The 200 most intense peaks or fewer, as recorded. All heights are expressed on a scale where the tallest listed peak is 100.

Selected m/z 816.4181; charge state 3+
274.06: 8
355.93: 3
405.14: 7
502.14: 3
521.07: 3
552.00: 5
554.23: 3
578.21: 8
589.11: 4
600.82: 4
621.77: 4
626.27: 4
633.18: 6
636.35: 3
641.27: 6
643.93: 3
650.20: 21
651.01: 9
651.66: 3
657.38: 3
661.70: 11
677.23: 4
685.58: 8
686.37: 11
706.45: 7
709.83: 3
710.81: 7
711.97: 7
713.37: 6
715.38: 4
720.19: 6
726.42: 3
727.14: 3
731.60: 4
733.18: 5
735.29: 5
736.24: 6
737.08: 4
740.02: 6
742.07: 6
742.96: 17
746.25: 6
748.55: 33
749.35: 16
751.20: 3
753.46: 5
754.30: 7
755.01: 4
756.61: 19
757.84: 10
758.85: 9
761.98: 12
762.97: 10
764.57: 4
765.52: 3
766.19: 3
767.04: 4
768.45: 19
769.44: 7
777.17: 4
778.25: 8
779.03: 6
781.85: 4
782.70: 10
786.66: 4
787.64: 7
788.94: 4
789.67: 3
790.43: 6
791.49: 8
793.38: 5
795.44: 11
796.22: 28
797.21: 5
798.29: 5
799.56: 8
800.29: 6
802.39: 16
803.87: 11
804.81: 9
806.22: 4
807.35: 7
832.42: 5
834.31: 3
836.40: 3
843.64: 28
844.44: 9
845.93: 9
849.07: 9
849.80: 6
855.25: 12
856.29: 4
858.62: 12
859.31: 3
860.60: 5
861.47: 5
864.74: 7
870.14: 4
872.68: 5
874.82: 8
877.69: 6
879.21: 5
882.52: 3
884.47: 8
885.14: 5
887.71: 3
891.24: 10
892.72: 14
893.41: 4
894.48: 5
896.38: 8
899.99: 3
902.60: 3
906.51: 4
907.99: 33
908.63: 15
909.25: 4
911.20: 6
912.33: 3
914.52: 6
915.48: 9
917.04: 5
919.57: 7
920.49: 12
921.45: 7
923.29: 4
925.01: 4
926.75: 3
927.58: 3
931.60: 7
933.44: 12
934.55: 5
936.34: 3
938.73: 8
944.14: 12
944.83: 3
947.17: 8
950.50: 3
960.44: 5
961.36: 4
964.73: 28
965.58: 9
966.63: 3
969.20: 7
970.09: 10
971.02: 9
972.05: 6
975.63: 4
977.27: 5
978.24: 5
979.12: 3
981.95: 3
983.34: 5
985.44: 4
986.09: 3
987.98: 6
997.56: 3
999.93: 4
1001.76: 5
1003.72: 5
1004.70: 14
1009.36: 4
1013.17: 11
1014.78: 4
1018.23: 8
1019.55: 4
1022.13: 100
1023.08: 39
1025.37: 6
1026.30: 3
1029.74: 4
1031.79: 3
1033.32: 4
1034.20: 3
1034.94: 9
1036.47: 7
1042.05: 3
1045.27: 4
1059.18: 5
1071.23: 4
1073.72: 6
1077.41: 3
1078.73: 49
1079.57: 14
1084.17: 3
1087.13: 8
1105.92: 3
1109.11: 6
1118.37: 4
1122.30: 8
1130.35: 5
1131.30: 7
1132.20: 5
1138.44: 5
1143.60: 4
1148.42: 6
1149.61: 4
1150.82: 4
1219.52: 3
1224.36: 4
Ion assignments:
  650.20 y11(2+)
  843.64 y15(2+)
  907.99 y16(2+) +E
  964.73 y17(2+) +L
  1022.13 y18(2+) +D
  1078.73 y19(2+) +I
  920.49 b18(2+)
  274.06 b3-18
First choice: GSFIDLECIVAGSHPISIQWFK
Assignment confidence: secure
PTMs: none
Molecular formula: C114H171N27O31S
Theoretical neutral mass: 2446.2355 Da
Precursor error: -1.2 ppm
Observed mass: 2446.232 Da
Order not shown by the fragments: G1-F3, C8-A11, G12-I18, Q19-K22

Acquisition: Proteolytic enzyme: trypsin. Ion dissociation was performed by CID. Expect fragment mass errors of up to 0.5 m/z.